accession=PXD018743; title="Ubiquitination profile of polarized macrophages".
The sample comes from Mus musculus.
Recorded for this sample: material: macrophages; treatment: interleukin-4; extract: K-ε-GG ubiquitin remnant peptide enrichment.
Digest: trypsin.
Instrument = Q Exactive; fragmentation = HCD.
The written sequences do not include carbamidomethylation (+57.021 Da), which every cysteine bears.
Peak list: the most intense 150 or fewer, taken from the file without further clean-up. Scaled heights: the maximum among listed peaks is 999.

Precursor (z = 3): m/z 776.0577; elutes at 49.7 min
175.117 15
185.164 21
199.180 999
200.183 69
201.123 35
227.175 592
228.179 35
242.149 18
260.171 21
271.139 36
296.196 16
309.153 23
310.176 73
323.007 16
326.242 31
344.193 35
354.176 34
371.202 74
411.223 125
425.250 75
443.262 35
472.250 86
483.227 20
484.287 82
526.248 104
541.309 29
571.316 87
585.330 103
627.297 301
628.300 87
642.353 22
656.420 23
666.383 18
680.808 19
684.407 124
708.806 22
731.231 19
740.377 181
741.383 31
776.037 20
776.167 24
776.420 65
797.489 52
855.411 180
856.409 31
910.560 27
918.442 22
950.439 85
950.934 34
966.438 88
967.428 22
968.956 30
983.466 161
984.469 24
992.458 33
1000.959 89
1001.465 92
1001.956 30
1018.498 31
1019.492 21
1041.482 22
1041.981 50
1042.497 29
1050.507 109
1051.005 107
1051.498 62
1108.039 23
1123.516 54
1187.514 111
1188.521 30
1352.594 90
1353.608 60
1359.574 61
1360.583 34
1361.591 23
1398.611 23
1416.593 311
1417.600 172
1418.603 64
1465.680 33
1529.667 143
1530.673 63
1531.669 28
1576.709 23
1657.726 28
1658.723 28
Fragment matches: 310.176 [y2 +YK]; 411.223 [y3 +T]; 526.248 [y4 +D]; 627.297 [y5 +T]; 740.377 [y6 +I]; 855.411 [y7 +D]; 983.466 [y8 +Q]; 1187.514 [y10 +GM(ox)]; 1359.574 [y12 +GD]; 1416.593 [y13 +G]; 708.806 [y13++]; 1529.667 [y14 +I]; 1657.726 [y15 +Q]; 950.439 [y16++ +K(gg)]; 1000.959 [y17++ +T]; 1050.507 [y18++ +V]; 227.175 [b2 +LI]; 326.242 [b3 +V]; 797.489 [b6 +TK(gg)Q]; 910.560 [b7 +I]; 966.438 [y8-NH3]; 483.227 [y8-H2O++]; 1123.516 [y10-CH4SO]; 1352.594 [y13-CH4SO]; 1465.680 [y14-CH4SO]; 918.442 [y16-CH4SO++]; 992.458 [y17-NH3++]; 1018.498 [y18-CH4SO++]; 1041.482 [y18-H2O++]; 1041.981 [y18-NH3++]; 199.180 [a2]; 201.123 [VT internal]; 242.149 [QI internal]; 344.193 [TK(gg) internal]; 371.202 [K(gg)Q internal]; 425.250 [VTK(gg)-H2O internal]; 443.262 [VTK(gg) internal]; 472.250 [TK(gg)Q internal]; 484.287 [K(gg)QI internal]; 541.309 [K(gg)QIG internal]; 571.316 [VTK(gg)Q internal]; 585.330 [TK(gg)QI internal]; 200.183 [a2 13C]; 228.179 [b2 13C]; 628.300 [y5 13C]; 741.383 [y6 13C]; 856.409 [y7 13C]; 950.934 [y16++ 13C]; 984.469 [y8 13C]; 1001.465 [y17++ 13C]; 1051.005 [y18++ 13C]; 1188.521 [y10 13C]; 1353.608 [y13-CH4SO 13C]; 1360.583 [y12 13C]; 1361.591 [y12 13C2]; 1417.600 [y13 13C]; 1418.603 [y13 13C2]; 1530.673 [y14 13C]; 1531.669 [y14 13C2]; 1658.723 [y15 13C]
Hits: {"LIVTK(gg)QIGGDGM(ox)QDITDTYK": 0.99}
Modified residues: a diglycine remnant of ubiquitin on K5 and oxidation on M12
Calculated monoisotopic mass: 2325.1522 Da
Matched intensity: 88%
Backbone bonds with an ion: 15 of 19
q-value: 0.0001
Protein: Coagulation factor XIII A chain (F13a1, Q8BH61)
Protein positions: 464-483